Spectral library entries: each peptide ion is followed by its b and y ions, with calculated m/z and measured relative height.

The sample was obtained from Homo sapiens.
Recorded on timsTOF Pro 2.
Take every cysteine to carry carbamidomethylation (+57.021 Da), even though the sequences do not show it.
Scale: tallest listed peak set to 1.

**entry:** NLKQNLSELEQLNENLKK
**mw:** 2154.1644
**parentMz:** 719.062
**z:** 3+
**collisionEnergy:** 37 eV
275.208  0.54 y2
356.229  1.00 b3
388.292  0.36 y3
484.288  0.94 b4
520.790  0.59 b9^2
558.306  0.63 y9^2
585.312  0.86 b10^2
598.331  0.08 b5
631.377  0.48 y5
679.370  0.88 y11^2
711.415  0.43 b6
745.420  0.64 y6
798.447  0.67 b7
858.504  0.32 y7
900.479  0.29 y15^2
927.489  0.56 b8
964.526  0.46 y16^2
986.563  0.31 y8
1115.605  0.39 y9
1169.616  0.07 b10
1228.690  0.42 y10

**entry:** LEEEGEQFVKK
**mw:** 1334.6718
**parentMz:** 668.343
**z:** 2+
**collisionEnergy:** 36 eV
243.134  1.00 b2
275.208  0.40 y2
372.177  0.32 b3
374.276  0.39 y3
501.219  0.22 b4
521.345  0.18 y4
558.241  0.26 b5
649.403  0.20 y5
687.283  0.29 b6
778.446  0.25 y6
815.342  0.16 b7
835.467  0.54 y7
962.410  0.19 b8
964.510  0.40 y8
1061.479  0.36 b9
1093.552  0.57 y9
1222.595  0.15 y10

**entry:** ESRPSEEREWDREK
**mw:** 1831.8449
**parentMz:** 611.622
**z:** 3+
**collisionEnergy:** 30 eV
432.257  0.41 y3
574.278  0.49 y8^2
686.310  0.81 b6
701.305  1.00 b11^2
730.842  0.52 y11^2
862.405  0.38 y6

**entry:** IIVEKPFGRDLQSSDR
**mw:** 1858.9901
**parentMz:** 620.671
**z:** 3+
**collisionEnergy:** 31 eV
340.721  0.03 b6^2
455.286  0.20 b4
464.210  0.26 y4
578.330  0.30 b10^2
639.315  0.77 y11^2
703.363  0.43 y12^2
705.353  0.27 y6
767.884  1.00 y13^2
817.418  0.92 y14^2
843.446  0.36 b15^2
873.960  0.32 y15^2

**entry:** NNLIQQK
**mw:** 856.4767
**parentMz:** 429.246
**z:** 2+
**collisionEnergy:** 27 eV
229.093  0.31 b2
275.171  0.15 y2
342.177  0.23 b3
403.230  0.37 y3
455.261  0.21 b4
516.314  1.00 y4
583.320  0.24 b5
629.398  0.39 y5
711.378  0.26 b6
743.441  0.61 y6

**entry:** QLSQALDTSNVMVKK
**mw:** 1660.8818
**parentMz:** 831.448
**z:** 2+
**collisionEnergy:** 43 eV
275.208  0.46 y2
329.182  0.69 b3
374.276  0.45 y3
457.241  0.61 b4
505.317  0.43 y4
528.278  0.43 b5
604.385  0.48 y5
641.362  0.60 b6
718.428  0.23 y6
756.389  0.45 b7
805.460  0.51 y7
857.436  0.49 b8
906.508  1.00 y8
1021.535  0.49 y9
1058.511  0.54 b10
1134.619  0.92 y10
1157.580  0.35 b11
1205.656  0.70 y11
1288.620  0.39 b12
1333.714  0.58 y12
1387.689  0.26 b13
1420.746  0.36 y13

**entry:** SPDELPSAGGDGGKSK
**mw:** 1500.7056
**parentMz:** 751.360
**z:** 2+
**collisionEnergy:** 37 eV
542.246  1.00 b5
705.353  0.69 y8
863.422  0.85 y10
911.411  0.77 b10
960.474  0.56 y11